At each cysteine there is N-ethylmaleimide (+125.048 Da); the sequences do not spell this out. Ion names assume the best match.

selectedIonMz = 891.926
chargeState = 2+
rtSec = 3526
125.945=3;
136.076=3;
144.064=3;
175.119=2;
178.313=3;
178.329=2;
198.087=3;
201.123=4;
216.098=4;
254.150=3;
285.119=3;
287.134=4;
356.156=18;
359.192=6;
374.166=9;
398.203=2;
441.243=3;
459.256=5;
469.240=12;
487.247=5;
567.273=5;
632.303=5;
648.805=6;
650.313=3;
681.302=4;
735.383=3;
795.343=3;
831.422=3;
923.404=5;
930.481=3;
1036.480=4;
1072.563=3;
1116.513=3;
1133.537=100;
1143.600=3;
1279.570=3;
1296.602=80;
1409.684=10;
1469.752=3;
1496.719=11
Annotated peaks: no assignments
Proposed sequence: unidentified
Precursor neutral mass: 1781.837 Da

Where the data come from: The study's record names Yarrowia lipolytica and Rhodotorula toruloides. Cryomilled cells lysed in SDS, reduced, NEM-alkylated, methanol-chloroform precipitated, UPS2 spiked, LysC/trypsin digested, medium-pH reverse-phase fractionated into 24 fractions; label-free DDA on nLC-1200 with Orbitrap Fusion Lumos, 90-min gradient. Experimental condition: strain: IFO0880; material: cells; method: label-free data-dependent acquisition, Orbitrap Fusion Lumos. The proteins were cleaved with trypsin. Precursors were fragmented using HCD.